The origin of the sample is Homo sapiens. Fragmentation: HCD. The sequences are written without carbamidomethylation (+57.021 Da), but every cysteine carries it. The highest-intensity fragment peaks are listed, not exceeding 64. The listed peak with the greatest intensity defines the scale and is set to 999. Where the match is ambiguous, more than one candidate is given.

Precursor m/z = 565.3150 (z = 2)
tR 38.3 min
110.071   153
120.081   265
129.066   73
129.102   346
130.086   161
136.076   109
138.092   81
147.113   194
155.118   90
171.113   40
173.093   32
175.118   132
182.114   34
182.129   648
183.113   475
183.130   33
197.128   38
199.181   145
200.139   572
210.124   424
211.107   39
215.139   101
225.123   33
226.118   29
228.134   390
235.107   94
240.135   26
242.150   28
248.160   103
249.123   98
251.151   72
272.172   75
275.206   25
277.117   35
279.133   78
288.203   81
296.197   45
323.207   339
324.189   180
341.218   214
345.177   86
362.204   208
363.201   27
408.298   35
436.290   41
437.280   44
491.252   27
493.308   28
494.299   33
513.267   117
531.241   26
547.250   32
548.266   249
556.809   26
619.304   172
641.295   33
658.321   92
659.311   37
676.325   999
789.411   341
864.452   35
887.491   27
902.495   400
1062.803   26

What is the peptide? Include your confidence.
QVLLGAGENTK, probability 99%

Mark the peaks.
[(129.066, "internal-GA"), (129.102, "y(1)-H2O"), (130.086, "y(1)-NH3"), (147.113, "y(1)"), (171.113, "internal-LG"), (200.139, "a(2)"), (210.124, "b(2)-H2O"), (211.107, "b(2)-NH3"), (228.134, "b(2)"), (242.150, "internal-LGA"), (248.160, "y(2)"), (323.207, "b(3)-H2O"), (324.189, "b(3)-NH3"), (341.218, "b(3)"), (345.177, "y(3)-NH3"), (362.204, "y(3)"), (436.290, "b(4)-H2O"), (437.280, "b(4)-NH3"), (494.299, "b(5)-NH3"), (531.241, "y(5)-NH3"), (548.266, "y(5)"), (619.304, "y(6)"), (658.321, "y(7)-H2O"), (676.325, "y(7)"), (789.411, "y(8)"), (864.452, "b(9)-H2O"), (902.495, "y(9)")]

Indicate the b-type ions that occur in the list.
b2 and b3.

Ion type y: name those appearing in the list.
y1, y2, y3, y5, y6, y7, y8 and y9.

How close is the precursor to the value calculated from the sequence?
By calculation the m/z is 565.3142, which means an error of +1.4 ppm.